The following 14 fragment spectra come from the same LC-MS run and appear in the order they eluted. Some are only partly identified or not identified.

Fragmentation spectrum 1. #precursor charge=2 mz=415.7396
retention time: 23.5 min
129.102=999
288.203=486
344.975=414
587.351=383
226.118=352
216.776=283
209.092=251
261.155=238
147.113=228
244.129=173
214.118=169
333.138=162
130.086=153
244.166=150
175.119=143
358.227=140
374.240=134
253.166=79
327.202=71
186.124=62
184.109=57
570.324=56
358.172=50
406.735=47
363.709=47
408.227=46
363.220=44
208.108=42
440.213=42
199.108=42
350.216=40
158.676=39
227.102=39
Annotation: 147.113 (y(1)), 261.155 (y(2)), 374.240 (y(3)), 587.351 (y(5)), 358.227 (y(6)++), 244.129 (b(2)), 358.172 (b(3)), 570.324 (b(5)), 129.102 (y(1)-H2O), 130.086 (y(1)-NH3), 226.118 (b(2)-H2O), 227.102 (b(2)-NH3), 440.213 (b(4)-NH3), 406.735 (p-H2O++), 327.202 (int(NVL))
Candidate: DKNVLNK
Certainty: highly likely, 95%
Precursor error: -1.3 ppm

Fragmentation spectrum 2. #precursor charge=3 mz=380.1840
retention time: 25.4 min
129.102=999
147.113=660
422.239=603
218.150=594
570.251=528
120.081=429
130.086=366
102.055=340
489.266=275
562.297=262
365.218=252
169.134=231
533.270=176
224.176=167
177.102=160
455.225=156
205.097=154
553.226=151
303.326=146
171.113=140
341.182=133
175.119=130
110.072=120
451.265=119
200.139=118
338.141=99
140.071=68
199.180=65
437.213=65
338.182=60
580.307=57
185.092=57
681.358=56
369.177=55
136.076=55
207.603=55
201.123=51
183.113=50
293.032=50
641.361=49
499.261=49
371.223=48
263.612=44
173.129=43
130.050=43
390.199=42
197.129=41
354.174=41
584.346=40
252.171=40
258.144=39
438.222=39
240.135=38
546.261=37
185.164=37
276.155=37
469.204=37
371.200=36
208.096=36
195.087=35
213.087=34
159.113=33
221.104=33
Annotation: 147.113 (y(1)), 218.150 (y(2)), 365.218 (y(3)), 183.113 (y(3)++), 422.239 (y(4)), 129.102 (y(1)-H2O), 130.086 (y(1)-NH3), 200.139 (y(2)-H2O), 201.123 (y(2)-NH3), 533.270 (y(5)-H2O), 213.087 (b(2)-H2O), 341.182 (b(3)-H2O), 455.225 (b(4)-H2O), 570.251 (b(5)-H2O), 102.055 (a(1)), 177.102 (int(GF-CO)), 205.097 (int(GF)), 120.081 (Imm-F)
Candidate: ETKNDEGFAK
Certainty: highly likely, 85%
Precursor error: -0.0 ppm

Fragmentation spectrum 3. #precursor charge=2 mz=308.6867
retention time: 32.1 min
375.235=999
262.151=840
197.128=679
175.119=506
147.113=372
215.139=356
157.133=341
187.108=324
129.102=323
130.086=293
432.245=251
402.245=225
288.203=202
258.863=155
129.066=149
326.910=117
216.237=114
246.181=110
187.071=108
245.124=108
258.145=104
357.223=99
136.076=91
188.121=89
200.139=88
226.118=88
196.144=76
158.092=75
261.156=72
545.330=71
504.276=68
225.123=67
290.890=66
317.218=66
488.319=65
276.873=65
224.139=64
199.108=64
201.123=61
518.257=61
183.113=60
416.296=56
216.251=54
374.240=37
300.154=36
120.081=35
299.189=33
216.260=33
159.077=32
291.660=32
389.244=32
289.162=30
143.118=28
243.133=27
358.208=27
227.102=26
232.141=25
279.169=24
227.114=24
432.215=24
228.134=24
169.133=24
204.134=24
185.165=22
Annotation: no assignments
Candidate: unidentified

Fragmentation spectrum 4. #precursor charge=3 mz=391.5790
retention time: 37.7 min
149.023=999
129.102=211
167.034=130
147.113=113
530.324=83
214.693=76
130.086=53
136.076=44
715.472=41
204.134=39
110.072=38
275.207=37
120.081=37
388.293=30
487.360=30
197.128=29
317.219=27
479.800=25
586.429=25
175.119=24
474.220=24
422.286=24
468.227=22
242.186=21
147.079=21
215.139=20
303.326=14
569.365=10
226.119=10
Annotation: 147.113 (y(1)), 204.134 (y(2)), 317.219 (y(3)), 715.472 (y(7)), 422.286 (y(8)++), 530.324 (y(10)++), 129.102 (y(1)-H2O), 130.086 (y(1)-NH3), 215.139 (a(2))
Candidate: IESKVLVSIGK
Certainty: highly likely, 95%
Precursor error: -2.1 ppm

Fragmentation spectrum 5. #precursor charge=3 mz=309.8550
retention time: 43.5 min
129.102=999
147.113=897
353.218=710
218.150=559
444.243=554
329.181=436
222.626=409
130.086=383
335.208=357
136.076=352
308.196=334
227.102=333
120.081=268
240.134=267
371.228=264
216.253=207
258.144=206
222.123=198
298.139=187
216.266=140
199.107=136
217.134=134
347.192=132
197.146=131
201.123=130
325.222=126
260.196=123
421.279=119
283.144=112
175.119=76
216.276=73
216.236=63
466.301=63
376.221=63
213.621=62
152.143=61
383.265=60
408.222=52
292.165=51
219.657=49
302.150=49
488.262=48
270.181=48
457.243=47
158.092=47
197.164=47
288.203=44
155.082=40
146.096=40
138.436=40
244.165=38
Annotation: 147.113 (y(1)), 218.150 (y(2)), 347.192 (y(3)), 444.243 (y(4)), 222.626 (y(4)++), 258.144 (b(2)), 371.228 (b(3)), 129.102 (y(1)-H2O), 130.086 (y(1)-NH3), 201.123 (y(2)-NH3), 329.181 (y(3)-H2O), 213.621 (y(4)-H2O++), 240.134 (b(2)-H2O), 353.218 (b(3)-H2O), 466.301 (b(4)-H2O), 199.107 (int(PE-CO)), 227.102 (int(PE)), 298.139 (int(PEA))
Candidate: EKLLPEAK
Certainty: almost certain, 98%
Precursor error: -0.6 ppm

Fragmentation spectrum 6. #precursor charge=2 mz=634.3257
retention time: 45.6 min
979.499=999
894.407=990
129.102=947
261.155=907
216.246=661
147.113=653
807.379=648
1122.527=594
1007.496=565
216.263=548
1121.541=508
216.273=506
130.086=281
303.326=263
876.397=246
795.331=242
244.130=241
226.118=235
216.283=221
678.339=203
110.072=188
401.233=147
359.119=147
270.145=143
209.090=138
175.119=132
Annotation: 147.113 (y(1)), 261.155 (y(2)), 401.233 (b(3)), 678.339 (b(5)), 807.379 (b(6)), 894.407 (b(7)), 1007.496 (b(8)), 1121.541 (b(9)), 129.102 (y(1)-H2O), 130.086 (y(1)-NH3), 244.130 (y(2)-NH3), 876.397 (b(7)-H2O), 979.499 (a(8))
Candidate: RIMYNESINK
Certainty: highly likely, 95%
Precursor error: -1.7 ppm

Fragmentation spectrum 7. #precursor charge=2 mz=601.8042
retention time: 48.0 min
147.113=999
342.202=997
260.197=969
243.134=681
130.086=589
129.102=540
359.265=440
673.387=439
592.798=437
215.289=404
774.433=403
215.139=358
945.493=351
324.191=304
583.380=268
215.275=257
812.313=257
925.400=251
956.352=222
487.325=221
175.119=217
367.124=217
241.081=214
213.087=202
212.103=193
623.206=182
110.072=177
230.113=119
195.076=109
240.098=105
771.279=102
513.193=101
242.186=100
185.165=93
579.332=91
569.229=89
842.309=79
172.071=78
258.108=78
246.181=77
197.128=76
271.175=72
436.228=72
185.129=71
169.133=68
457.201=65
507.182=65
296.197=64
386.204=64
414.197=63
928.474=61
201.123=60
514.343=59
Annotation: 147.113 (y(1)), 260.197 (y(2)), 487.325 (y(4)), 673.387 (y(6)), 774.433 (y(7)), 945.493 (y(9)), 258.108 (b(2)), 129.102 (y(1)-H2O), 130.086 (y(1)-NH3), 242.186 (y(2)-H2O), 436.228 (y(8)-NH3++), 928.474 (y(9)-NH3), 240.098 (b(2)-H2O), 241.081 (b(2)-NH3), 513.193 (b(5)-NH3), 569.229 (b(6)-H2O), 812.313 (b(8)-H2O), 925.400 (b(9)-H2O), 230.113 (a(2)), 592.798 (p-H2O++), 172.071 (int(GN)), 414.197 (int(GENL))
Candidate: QEGNTGENLIK
Certainty: almost certain, 98%
Precursor error: -0.0 ppm

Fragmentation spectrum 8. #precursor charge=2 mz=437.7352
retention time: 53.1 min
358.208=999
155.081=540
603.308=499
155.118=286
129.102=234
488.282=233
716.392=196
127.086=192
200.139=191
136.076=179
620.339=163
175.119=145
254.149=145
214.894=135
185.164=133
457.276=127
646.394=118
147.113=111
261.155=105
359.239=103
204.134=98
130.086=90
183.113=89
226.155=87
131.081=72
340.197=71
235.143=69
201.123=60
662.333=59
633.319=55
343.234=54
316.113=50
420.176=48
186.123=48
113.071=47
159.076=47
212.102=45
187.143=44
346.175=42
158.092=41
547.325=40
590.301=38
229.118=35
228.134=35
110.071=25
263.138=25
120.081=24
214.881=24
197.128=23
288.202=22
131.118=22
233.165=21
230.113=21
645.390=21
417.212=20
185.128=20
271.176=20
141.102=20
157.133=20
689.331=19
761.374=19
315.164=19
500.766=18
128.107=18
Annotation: 175.119 (y(1)), 288.202 (y(2)), 359.239 (y(3)), 488.282 (y(4)), 603.308 (y(5)), 716.392 (y(6)), 159.076 (b(2)), 158.092 (y(1)-NH3), 271.176 (y(2)-NH3), 254.149 (b(3)-H2O), 131.081 (a(2)), 316.113 (int(DEA))
Candidate: GTIDEALR
Certainty: highly likely, 95%
Precursor error: +0.3 ppm

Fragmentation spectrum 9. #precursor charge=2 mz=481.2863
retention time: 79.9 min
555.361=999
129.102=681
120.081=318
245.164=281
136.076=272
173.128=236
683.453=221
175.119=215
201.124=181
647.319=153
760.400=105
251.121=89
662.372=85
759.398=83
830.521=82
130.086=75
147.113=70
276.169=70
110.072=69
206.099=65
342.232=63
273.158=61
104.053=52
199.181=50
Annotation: no assignments
Candidate: unidentified

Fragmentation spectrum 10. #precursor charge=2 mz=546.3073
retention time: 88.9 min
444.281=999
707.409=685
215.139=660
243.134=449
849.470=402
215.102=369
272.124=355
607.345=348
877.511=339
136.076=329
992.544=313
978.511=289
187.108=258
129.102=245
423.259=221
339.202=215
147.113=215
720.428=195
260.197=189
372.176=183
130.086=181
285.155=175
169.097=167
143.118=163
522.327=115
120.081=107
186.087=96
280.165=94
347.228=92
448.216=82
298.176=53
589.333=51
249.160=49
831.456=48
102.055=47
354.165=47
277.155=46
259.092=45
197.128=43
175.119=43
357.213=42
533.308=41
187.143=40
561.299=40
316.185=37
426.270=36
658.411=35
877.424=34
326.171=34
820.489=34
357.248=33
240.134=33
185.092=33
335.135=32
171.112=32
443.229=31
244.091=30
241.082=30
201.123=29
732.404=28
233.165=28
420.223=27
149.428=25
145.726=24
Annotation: 147.113 (y(1)), 260.197 (y(2)), 423.259 (y(3)), 522.327 (y(4)), 707.409 (y(6)), 820.489 (y(7)), 877.511 (y(8)), 992.544 (y(9)), 215.102 (b(2)), 272.124 (b(3)), 129.102 (y(1)-H2O), 130.086 (y(1)-NH3), 187.108 (a(2)), 285.155 (int(GQV)), 448.216 (int(GQVY)), 136.076 (Imm-Y)
Candidate: VDGIGQVYLK
Certainty: almost certain, 99%
Precursor error: -2.0 ppm

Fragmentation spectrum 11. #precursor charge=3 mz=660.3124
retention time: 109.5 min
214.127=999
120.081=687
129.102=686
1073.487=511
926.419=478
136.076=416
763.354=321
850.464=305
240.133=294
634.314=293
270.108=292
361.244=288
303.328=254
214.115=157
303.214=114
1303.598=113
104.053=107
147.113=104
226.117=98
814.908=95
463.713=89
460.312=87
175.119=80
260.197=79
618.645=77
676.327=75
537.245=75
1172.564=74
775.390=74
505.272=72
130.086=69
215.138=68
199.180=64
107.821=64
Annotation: no assignments
Candidate: none found

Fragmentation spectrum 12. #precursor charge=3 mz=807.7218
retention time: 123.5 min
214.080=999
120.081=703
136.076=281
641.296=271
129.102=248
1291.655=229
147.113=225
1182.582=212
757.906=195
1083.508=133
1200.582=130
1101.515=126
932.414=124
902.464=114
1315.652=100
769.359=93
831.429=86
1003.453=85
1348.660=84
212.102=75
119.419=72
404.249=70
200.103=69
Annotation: no assignments
Candidate: not identified

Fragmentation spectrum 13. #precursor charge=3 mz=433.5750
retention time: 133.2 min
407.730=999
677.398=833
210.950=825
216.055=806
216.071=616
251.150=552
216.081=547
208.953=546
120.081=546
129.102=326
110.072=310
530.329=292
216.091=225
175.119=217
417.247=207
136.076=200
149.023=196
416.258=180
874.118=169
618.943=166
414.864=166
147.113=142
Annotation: 175.119 (y(1)), 417.247 (y(3)), 530.329 (y(4)), 677.398 (y(5)), 407.730 (y(6)++), 110.072 (Imm-H), 120.081 (Imm-F)
Candidate: EEILHFLLER
Certainty: highly likely, 95%
Precursor error: +0.1 ppm

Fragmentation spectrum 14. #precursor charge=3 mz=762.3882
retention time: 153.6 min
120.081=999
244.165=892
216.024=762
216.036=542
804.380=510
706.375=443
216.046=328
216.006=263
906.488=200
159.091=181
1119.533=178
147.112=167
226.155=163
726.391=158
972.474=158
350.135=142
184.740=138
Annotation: 147.112 (y(1)), 244.165 (y(2)), 706.375 (y(6)), 906.488 (y(8)), 804.380 (b(6)), 972.474 (b(8)), 1119.533 (b(9)), 226.155 (y(2)-H2O), 350.135 (int(GYE)), 120.081 (Imm-F), 159.091 (Imm-W)
Candidate: FHAVYWPAFLM[Oxidation]SIGYELPK
Certainty: highly likely, 90%
Precursor error: +1.6 ppm

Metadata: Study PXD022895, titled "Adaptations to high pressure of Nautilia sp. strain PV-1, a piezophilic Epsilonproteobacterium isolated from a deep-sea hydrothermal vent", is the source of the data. This sample is of Nautilia sp. PV-1 origin. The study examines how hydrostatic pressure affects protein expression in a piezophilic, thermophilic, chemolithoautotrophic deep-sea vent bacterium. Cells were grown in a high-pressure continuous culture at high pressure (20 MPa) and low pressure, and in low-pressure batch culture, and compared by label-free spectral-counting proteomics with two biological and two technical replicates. Cells lysed in Laemmli buffer with sonication and urea, SDS-PAGE gel bands trypsin-digested, peptides desalted on a precolumn and separated on a 75 µm nano column; label-free spectral counting on Q Exactive HF with nanoelectrospray. The sample: strain: PV-1; material: cells; genome: NZ_CP026530. Protein cleavage by trypsin. Recorded on Q Exactive HF.